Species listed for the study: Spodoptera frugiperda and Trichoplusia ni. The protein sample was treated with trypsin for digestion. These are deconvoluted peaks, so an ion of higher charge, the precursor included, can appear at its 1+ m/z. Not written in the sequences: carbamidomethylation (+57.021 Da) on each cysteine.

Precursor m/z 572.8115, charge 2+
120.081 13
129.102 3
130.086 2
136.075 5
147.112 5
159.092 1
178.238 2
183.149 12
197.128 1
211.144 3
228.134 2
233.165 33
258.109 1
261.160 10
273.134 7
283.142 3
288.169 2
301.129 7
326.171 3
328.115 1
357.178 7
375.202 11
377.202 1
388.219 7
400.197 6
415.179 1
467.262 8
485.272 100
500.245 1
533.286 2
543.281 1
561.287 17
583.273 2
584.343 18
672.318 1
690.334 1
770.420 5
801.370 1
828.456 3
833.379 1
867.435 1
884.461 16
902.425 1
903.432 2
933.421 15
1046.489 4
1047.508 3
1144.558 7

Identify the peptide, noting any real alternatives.
FINWVPPSGK
P(correct): 99%
Other possibilities: none found

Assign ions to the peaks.
  485.27 y5
  233.17 a2
  584.34 y6
  561.29 b4
  884.46 y8
  120.08 imm. F
  375.20 b3
  261.16 b2
  467.26 y5-18
  273.13 int(NW-28)
  388.22 y4
  301.13 int(NW)
  400.20 int(NWV)
  770.42 y7
  147.11 y1
  129.10 y1-18
  533.29 a4
  228.13 int(IN)
  130.09 y1-17
  867.44 y8-17
  197.13 int(VP)
  377.20 y7-17^2
  159.09 imm. W

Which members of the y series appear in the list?
y1, y4, y5, y6, y7 and y8.

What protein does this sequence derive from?
TP53-binding protein 1 isoform X1 (LOC118274254, A0A9R0EP18, Spodoptera frugiperda), residues 1108 to 1117; it is shared, with other genes numbering 1.

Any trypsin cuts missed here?
Count: 0.